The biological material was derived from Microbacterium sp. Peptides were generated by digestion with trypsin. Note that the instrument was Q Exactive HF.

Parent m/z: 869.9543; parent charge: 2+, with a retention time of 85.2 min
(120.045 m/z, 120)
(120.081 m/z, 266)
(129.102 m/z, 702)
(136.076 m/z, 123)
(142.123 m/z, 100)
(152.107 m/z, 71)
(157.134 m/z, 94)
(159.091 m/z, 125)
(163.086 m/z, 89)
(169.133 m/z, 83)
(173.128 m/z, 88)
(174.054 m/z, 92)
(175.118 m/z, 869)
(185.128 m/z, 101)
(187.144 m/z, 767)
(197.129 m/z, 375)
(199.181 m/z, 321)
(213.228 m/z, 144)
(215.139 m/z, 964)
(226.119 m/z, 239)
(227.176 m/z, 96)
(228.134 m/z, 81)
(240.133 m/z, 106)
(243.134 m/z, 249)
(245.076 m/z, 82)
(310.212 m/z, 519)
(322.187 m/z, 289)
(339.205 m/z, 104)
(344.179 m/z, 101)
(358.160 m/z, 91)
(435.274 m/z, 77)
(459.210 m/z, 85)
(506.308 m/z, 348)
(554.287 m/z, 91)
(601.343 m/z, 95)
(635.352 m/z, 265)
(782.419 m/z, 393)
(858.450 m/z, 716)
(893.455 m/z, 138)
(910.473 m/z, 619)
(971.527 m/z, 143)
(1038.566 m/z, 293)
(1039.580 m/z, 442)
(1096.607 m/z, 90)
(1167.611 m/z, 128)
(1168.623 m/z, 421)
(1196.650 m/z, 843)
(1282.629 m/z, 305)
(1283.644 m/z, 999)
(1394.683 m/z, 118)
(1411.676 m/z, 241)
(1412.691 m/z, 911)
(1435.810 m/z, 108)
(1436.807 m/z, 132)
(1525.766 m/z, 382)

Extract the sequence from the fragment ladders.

Precursor neutral mass is 1737.894 Da (m/z 869.9543, charge state 2+).

We read the y series from the C-terminus, starting from water plus a proton (19.018):
y1 175.118: +156.100 = R
y2 322.187: +147.069 = F
y3 435.274: +113.087 = L/I
y4 506.308: +71.034 = A
y5 635.352: +129.044 = E
y6 782.419: +147.067 = F
y7 910.473: +128.054 = Q
y8 1038.566: +128.093 = K
y9 1167.611: +129.045 = E
y10 1282.629: +115.018 = D
y11 1411.676: +129.047 = E
From the last y ion to the whole peptide (MH+): 327.23 = a stretch that the mass alone does not identify

Putting the steps together: [327.23 Da]EDEKQFEALFR. This is not a full sequence. Each L may be isoleucine.

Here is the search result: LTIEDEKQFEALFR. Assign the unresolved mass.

327.23: LTI, 327.216 by calculation
Calculated mass 1737.894 Da; observed 1737.894 Da.

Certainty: high, 99%
Explained peaks:
120.081,imm(F)
157.134,internal AL-CO
175.118,y_1
185.128,internal AL
187.144,a_2
197.129,b_2-H2O
215.139,b_2
243.134,internal IE
245.076,internal ED
310.212,b_3-H2O
322.187,y_2
344.179,internal TIE
358.160,internal IED
435.274,y_3
459.210,internal TIED
506.308,y_4
554.287,b_5-H2O
635.352,y_5
782.419,y_6
893.455,y_7-NH3
910.473,y_7
1038.566,y_8
1167.611,y_9
1282.629,y_10
1394.683,y_11-NH3
1411.676,y_11